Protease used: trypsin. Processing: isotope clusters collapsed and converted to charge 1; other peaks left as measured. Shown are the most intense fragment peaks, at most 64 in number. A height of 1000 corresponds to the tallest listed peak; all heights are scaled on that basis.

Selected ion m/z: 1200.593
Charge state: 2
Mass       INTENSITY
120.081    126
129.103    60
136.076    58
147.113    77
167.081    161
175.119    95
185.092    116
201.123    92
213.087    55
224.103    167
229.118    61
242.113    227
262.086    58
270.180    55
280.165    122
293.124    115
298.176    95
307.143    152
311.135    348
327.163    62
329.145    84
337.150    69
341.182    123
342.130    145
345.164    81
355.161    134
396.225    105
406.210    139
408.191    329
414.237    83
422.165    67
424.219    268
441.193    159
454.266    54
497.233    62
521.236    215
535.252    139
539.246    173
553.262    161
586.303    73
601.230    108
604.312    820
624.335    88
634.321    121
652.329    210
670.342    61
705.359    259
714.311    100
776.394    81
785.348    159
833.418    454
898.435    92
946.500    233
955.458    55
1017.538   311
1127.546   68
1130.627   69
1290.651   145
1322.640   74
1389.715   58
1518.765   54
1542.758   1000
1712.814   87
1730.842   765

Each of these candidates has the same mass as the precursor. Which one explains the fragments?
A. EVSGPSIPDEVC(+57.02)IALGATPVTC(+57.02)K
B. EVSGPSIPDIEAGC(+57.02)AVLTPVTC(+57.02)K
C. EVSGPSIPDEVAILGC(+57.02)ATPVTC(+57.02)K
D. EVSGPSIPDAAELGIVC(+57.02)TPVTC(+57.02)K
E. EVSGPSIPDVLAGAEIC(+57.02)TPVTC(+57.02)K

Option: A; peptide: EVSGPSIPDEVC(+57.02)IALGATPVTC(+57.02)K.

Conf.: 99%
Identified fragments:
m/z 129.103: y1-H2O+
m/z 147.113: y1+
m/z 167.081: int. PS-H2O
m/z 185.092: int. PS
m/z 201.123: a2+
m/z 213.087: int. PD
m/z 224.103: int. SGP-H2O
m/z 229.118: b2+
m/z 242.113: int. SGP
m/z 262.086: int. TC(+57.02)
m/z 280.165: int. PSI-H2O
m/z 298.176: int. PSI
m/z 307.143: y2+
m/z 327.163: int. GATP
m/z 329.145: int. SGPS
m/z 341.182: int. VSGP
m/z 342.130: int. PDE
m/z 355.161: b4-H2O+
m/z 408.191: y3+
m/z 539.246: b6-H2O+
m/z 586.303: y5-H2O+
m/z 601.230: int. PDEVC(+57.02)
m/z 604.312: y5+
m/z 652.329: b7-H2O+
m/z 670.342: b7+
m/z 705.359: y6+
m/z 714.311: int. PDEVC(+57.02)I
m/z 776.394: y7+
m/z 833.418: y8+
m/z 946.500: y9+
m/z 1017.538: y10+
m/z 1130.627: y11+
m/z 1290.651: y12+
m/z 1389.715: y13+
m/z 1518.765: y14+
m/z 1730.842: y16+